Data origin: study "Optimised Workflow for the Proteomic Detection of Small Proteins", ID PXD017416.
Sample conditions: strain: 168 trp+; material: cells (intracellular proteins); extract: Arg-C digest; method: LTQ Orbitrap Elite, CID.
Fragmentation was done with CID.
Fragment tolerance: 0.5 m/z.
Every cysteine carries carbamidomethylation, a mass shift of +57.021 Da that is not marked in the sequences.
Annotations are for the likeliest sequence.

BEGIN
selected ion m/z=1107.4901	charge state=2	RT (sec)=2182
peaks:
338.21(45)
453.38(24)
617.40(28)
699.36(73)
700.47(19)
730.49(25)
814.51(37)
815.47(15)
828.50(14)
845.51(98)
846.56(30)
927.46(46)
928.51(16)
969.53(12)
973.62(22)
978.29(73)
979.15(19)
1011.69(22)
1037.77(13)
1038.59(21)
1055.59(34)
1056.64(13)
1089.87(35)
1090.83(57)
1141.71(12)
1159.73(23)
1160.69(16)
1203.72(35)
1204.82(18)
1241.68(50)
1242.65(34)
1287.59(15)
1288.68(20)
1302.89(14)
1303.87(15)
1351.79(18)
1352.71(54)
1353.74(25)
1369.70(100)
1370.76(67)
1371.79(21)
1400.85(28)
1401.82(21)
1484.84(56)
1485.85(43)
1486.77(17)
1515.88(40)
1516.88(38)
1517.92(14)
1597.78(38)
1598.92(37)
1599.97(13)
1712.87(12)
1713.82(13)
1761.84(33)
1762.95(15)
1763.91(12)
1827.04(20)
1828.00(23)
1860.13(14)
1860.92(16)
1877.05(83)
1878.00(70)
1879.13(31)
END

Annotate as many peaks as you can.
338.21 = y2 +YR; 453.38 = y3 +D; 699.36 = y5 +MD; 814.51 = y6 +D; 927.46 = y7 +L; 1055.59 = y8 +Q; 1241.68 = y9 +W; 1369.70 = y10 +Q; 1484.84 = y11 +D; 1597.78 = y12 +I; 1712.87 = y13 +D; 1827.04 = y14 +N; 978.29 = y15(2+) +K; 617.40 = b5; 730.49 = b6 +I; 845.51 = b7 +D; 973.62 = b8 +Q; 1159.73 = b9 +W; 1287.59 = b10 +Q; 1400.85 = b11 +L; 1515.88 = b12 +D; 1761.84 = b14 +MD; 1877.05 = b15 +D; 1038.59 = y8-NH3; 1352.71 = y10-NH3; 828.50 = b7-NH3; 1141.71 = b9-H2O; 700.47 = y5 iso1; 815.47 = y6 iso1; 846.56 = b7 iso1; 928.51 = y7 iso1; 1056.64 = y8 iso1; 1160.69 = b9 iso1; 1242.65 = y9 iso1; 1353.74 = y10-NH3 iso1; 1370.76 = y10 iso1; 1401.82 = b11 iso1; 1485.85 = y11 iso1; 1516.88 = b12 iso1; 1598.92 = y12 iso1; 1713.82 = y13 iso1; 1762.95 = b14 iso1; 1828.00 = y14 iso1; 1878.00 = b15 iso1

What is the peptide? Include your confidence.
#1 MKKNDIDQWQLDMDDYR 99%

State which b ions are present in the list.
b5, b6, b7, b8, b9, b10, b11, b12, b14 and b15.

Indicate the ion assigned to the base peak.
The annotation at m/z 1369.70 is y10, which stands for the last 10 residues (QWQLDMDDYR), charge 1+.

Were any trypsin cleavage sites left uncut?
The missed-cleavage count is 2, with no cut after K2 and K3.